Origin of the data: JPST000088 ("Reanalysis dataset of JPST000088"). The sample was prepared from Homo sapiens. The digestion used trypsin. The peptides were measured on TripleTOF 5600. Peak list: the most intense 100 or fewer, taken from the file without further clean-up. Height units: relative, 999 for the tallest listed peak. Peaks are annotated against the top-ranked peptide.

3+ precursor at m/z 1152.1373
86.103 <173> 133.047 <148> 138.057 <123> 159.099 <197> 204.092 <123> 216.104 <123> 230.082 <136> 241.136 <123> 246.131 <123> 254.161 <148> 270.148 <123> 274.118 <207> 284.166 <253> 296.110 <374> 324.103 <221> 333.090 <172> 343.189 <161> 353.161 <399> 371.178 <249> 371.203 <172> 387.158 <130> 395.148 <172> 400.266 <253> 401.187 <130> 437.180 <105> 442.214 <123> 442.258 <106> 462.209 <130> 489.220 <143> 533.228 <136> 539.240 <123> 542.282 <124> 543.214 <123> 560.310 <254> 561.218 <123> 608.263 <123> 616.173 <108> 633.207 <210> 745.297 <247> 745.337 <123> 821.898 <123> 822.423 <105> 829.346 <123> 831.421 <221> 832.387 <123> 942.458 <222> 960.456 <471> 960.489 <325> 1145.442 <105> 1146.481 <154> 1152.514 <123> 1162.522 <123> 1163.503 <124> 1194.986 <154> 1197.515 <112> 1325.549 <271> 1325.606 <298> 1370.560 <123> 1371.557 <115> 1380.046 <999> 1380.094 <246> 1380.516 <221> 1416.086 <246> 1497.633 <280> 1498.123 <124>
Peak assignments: y4 = 400.27, y7 +RDC(cam) = 831.42, y8 +E = 960.46, y10 +SD = 1162.52, y11 +Y = 1325.61, y14++ +C(cam)GD = 829.35, y20++ = 1145.44, y21++ +V = 1194.99, y24++ +PSW = 1380.05, b4 = 462.21, b11 = 1325.55, b13 +DG = 1497.63, y8-H2O = 942.46, b3-H2O = 284.17, parent-NH3+++ = 1146.48, internal C(cam)DG = 333.09, internal APSW = 442.21, internal WVC(cam)D = 561.22
Likeliest peptide: TSLC(cam)YAPSWVC(cam)DGANDC(cam)GDYSDERDC(cam)PGVK (0.90)
Modifications: carbamidomethylation on C4, carbamidomethylation on C11, carbamidomethylation on C17 and carbamidomethylation on C26 | Formula: C141H208N40O54S4 | Calculated mass: 3453.3642 Da | Intensity explained: 36% | Backbone bonds with an ion: 12 of 29 | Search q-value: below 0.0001 | Source protein: Prolow-density lipoprotein receptor-related protein 1 (LRP1, Q07954) | Stretches of unproven order: T1-C4, Y5-A6, P7-W9, D12-G13, A14-D16, C17-D19, S21-D22, R24-C26, P27-K30